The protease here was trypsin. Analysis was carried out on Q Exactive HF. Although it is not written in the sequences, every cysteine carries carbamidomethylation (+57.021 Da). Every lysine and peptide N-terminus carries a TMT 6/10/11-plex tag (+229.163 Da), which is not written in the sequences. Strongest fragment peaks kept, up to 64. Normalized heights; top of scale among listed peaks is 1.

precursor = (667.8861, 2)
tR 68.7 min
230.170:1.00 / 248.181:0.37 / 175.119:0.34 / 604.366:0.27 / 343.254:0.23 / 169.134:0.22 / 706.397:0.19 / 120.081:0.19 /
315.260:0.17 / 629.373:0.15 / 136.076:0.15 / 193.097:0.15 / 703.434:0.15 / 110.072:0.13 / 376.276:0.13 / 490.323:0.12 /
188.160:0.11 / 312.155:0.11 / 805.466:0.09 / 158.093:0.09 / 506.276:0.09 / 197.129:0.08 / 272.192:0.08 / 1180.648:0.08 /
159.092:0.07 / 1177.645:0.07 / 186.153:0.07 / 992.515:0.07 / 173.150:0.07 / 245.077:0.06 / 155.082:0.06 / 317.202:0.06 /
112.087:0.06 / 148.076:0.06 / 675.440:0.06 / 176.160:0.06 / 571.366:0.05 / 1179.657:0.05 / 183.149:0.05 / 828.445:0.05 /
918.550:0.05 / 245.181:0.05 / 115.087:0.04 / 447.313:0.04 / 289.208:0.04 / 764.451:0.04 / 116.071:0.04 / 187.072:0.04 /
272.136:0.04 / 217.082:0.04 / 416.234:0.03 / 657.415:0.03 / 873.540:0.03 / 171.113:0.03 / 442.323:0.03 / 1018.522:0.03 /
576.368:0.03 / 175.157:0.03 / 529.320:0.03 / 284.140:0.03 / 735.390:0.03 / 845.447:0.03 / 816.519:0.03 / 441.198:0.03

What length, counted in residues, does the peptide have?
10 residues long.

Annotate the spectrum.
m/z 175.119: y1+
m/z 629.373: y6+
m/z 845.447: y8+
m/z 992.515: y9+
m/z 343.254: b1+
m/z 490.323: b2+
m/z 706.397: b4+
m/z 805.466: b5+
m/z 918.550: b6+
m/z 158.093: y1-NH3+
m/z 272.136: y2-NH3+
m/z 315.260: a1+
m/z 112.087: R-NH3 immonium
m/z 120.081: F immonium
m/z 230.170: whole tag

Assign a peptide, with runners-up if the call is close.
LFTDVLAGNR - 0.99

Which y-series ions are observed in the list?
y1, y6, y8 and y9.

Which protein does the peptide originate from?
HAD-superfamily phosphatase subfamily IIIA (Synpcc7942_2396, Q31KJ3), residues 122 to 131; it is shared, with other genes numbering 1.